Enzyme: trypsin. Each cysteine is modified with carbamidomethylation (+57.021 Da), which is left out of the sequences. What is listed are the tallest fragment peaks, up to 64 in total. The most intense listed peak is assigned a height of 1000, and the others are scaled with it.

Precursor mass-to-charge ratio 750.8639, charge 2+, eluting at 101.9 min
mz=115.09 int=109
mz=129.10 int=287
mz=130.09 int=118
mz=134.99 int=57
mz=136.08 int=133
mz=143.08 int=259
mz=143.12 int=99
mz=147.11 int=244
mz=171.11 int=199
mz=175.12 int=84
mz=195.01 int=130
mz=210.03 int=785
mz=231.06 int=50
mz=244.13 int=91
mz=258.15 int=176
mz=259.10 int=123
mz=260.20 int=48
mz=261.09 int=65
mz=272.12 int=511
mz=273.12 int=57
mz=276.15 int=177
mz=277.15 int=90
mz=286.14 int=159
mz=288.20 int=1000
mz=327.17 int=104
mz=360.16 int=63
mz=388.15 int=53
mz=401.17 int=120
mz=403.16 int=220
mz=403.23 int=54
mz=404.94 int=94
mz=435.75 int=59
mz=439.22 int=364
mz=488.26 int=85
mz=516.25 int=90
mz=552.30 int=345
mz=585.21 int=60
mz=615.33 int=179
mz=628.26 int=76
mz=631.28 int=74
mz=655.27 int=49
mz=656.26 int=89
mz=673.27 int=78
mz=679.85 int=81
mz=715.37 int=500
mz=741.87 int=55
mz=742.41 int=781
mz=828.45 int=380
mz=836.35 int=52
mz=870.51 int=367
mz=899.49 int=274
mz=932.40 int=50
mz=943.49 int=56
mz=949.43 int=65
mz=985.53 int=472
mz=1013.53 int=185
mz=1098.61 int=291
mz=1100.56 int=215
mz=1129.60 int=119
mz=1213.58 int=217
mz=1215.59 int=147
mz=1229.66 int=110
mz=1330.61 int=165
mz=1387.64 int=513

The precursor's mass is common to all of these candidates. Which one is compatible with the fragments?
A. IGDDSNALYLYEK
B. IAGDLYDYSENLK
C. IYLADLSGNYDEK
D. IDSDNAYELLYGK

The answer is A.

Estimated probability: 0.99
Explained peaks: y1-H2O = 129.10, y1-NH3 = 130.09, imm. Y = 136.08, a2 = 143.12, y1 = 147.11, b2 = 171.11, a3 = 258.15, y2 = 276.15, b3 = 286.14, internal DSNA = 388.15, b4 = 401.17, y3 = 439.22, y4 = 552.30, b6-NH3 = 585.21, b7-H2O = 655.27, b7-NH3 = 656.26, b7 = 673.27, y5 = 715.37, y6 = 828.45, y7 = 899.49, b9-NH3 = 932.40, b9 = 949.43, y8 = 1013.53, y9 = 1100.56, y10 = 1215.59, y11 = 1330.61, y12 = 1387.64
Likely co-fragmented peptide: AAEMLDKPIEDLR (2+), giving b2 = 143.08, y1 = 175.12, b3 = 272.12, y2 = 288.20, b4 = 403.16, y3 = 403.23, b5 = 516.25, b6 = 631.28, y6 = 742.41, y7 = 870.51, y8 = 985.53, y9 = 1098.61, b11 = 1213.58